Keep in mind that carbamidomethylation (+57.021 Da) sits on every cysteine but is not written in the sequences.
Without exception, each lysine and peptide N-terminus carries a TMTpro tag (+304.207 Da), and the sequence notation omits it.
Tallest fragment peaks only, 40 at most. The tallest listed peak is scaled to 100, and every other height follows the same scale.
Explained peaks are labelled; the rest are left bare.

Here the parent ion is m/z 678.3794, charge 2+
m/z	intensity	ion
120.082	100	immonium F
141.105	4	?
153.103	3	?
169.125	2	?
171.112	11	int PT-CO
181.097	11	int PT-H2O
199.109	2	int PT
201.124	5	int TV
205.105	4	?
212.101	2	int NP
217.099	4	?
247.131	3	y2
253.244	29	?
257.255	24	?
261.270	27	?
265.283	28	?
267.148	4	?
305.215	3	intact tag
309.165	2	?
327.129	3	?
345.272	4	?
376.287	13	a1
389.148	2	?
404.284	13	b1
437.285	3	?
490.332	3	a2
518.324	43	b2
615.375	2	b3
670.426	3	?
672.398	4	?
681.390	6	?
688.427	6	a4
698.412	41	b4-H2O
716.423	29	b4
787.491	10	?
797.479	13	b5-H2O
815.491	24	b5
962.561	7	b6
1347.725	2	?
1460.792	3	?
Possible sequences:
1) VNPTVFFDI (prob. 0.99)
Formula: C59[13C]7H99N11[15N]2O17 | Bond coverage: 7 of 8 | Precursor neutral mass: 1354.744 Da

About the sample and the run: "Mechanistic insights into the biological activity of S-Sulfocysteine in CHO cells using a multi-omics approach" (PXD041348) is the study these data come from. The biological material was derived from Cricetulus griseus. Sample details: run type: fraction series; strain: CHO-K1 GS; material: cells; extract: tryptic peptides, high pH reversed-phase fraction; fraction: fraction 3. The peptides come from proteins digested with trypsin. What were the spectra measured on? timsTOF Pro.